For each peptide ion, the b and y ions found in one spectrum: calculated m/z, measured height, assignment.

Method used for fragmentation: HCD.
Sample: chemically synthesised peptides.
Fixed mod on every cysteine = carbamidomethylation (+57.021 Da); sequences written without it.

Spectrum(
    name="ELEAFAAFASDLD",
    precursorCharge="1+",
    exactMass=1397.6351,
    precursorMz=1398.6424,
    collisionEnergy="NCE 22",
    mz=[372.177, 443.214, 449.188, 520.225, 590.282, 661.319, 667.293, 732.356, 738.330, 809.368, 879.425, 950.462, 956.436, 1027.473, 1037.494, 1152.521, 1156.516, 1265.605],
    abundance=[20, 50, 30, 30, 120, 410, 310, 959, 310, 200, 969, 999, 130, 80, 310, 569, 40, 490],
    label=["b3", "b4", "y4", "y5", "b5", "b6", "y6", "b7", "y7", "y8", "b8", "b9", "y9", "y10", "b10", "b11", "y11", "b12"]
)

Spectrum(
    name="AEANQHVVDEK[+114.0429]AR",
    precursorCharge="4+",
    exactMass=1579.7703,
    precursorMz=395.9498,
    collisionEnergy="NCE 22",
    mz=[175.119, 201.087, 244.651, 246.156, 272.124, 309.172, 326.146, 366.685, 375.680, 399.211, 416.220, 425.214, 437.225, 445.881, 460.904, 465.754, 482.728, 488.294, 503.918, 534.283, 547.249, 598.313, 617.337, 651.284, 655.334, 690.853, 732.363, 831.432, 930.500, 964.448],
    abundance=[70, 609, 40, 310, 30, 70, 10, 90, 20, 20, 50, 10, 100, 20, 999, 20, 120, 120, 50, 90, 20, 110, 90, 10, 170, 30, 210, 40, 20, 10],
    label=["y1", "b2", "y3++", "y2", "b3", "y4++", "b6++", "y5++", "b7++", "y9+++", "y6++", "b8++", "y10+++", "b11+++", "y11+++", "y7++", "b9++", "y3", "y12+++", "y8++", "b10++", "y9++", "y4", "b6", "y10++", "y11++", "y5", "y6", "y7", "b9"]
)

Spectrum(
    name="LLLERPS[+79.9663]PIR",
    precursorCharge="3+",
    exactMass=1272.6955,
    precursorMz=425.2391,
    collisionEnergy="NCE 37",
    mz=[175.119, 227.175, 288.203, 385.256, 467.729, 524.271, 580.813],
    abundance=[999, 190, 50, 470, 30, 70, 30],
    label=["y1", "b2", "y2", "y3", "y7++", "y8++", "y9++"]
)

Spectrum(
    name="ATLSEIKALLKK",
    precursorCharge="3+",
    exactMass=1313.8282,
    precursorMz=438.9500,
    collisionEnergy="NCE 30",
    mz=[147.113, 173.092, 275.208, 350.758, 373.208, 388.292, 407.300, 464.279, 471.821, 501.376, 515.337, 571.879, 584.869, 622.403, 700.508, 813.592, 942.635, 1029.667],
    abundance=[240, 290, 100, 20, 20, 70, 120, 40, 70, 70, 839, 999, 50, 370, 160, 110, 60, 140],
    label=["y1", "b2", "y2", "y6++", "b4", "y3", "y7++", "b9++", "y8++", "y4", "y9++", "y10++", "b11++", "y11++", "y6", "y7", "y8", "y9"]
)